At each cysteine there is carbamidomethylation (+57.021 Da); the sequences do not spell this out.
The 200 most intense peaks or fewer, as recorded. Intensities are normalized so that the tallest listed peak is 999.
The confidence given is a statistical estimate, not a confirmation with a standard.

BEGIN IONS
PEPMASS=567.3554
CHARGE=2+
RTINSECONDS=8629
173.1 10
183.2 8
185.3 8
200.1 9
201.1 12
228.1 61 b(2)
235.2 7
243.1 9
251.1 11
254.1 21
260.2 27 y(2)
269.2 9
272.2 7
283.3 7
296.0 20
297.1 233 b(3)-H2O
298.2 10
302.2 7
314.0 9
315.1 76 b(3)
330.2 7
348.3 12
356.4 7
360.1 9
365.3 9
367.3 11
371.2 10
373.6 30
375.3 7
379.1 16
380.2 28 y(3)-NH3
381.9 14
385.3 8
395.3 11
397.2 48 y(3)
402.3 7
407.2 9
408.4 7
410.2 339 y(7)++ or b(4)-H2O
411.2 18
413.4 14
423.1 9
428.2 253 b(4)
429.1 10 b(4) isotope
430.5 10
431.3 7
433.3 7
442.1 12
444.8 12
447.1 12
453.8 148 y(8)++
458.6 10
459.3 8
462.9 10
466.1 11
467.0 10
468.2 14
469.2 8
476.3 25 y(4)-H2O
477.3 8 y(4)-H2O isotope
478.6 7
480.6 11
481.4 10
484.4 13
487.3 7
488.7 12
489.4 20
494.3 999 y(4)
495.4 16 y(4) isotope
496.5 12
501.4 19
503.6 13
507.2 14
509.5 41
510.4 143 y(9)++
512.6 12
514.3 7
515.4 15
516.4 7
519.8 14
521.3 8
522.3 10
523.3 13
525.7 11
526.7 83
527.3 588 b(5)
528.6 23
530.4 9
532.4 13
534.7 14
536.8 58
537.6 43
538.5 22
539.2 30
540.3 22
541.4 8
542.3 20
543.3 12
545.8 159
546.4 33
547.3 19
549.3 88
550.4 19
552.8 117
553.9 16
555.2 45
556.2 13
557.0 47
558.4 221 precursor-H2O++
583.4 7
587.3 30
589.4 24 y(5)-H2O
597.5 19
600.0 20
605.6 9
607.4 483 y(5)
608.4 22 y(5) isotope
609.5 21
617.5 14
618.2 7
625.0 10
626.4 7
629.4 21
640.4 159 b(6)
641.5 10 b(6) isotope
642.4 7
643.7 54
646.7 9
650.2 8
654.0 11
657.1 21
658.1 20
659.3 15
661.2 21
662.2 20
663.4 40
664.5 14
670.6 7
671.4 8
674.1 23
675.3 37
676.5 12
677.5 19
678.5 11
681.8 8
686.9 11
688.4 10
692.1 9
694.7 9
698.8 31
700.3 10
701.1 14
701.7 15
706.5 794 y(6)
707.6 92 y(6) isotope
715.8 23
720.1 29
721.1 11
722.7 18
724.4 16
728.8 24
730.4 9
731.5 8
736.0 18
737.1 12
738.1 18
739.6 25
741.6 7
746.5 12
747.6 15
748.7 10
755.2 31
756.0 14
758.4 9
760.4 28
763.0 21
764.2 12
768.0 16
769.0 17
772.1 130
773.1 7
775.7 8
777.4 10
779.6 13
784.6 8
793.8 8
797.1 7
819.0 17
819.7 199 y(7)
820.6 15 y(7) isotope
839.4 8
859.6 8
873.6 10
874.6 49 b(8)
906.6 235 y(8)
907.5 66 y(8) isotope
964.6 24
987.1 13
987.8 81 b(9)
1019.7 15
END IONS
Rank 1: (carb)-ALSLVLPHLK (fairly confident, 90%)
Elemental formula: C53H92N14O13 | Monoisotopic mass: 1132.6968 Da | Intensity explained: 64% | Backbone bonds with an ion: 9 of 9 | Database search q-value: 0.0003 | From protein: Glyceraldehyde-3-phosphate dehydrogenase 2 (gapB, O34425) | Protein positions: 215-224 | Species: Bacillus subtilis | Observed mass: 1132.696 Da | Residues the ladder does not order: none

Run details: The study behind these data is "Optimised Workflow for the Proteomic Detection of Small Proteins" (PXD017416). The biological material was derived from Bacillus subtilis subsp. subtilis str. 168. It compares small protein enrichment on small-pore solid phase material, alternative proteases to trypsin (Lys-C, Arg-C, chymotrypsin) and a proteogenomic search database, and applies the protocol to cells grown under 14 conditions. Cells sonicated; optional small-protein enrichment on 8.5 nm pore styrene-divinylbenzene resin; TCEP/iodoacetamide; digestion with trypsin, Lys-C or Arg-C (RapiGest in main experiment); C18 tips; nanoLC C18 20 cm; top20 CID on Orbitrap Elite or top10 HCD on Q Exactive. Sample details: strain: 168 trp+; material: cells; extract: Lys-C digest; method: LTQ Orbitrap Elite, CID. Digestion: trypsin. Fragmented using CID. Low-resolution MS/MS; allow 0.5 m/z on fragment masses.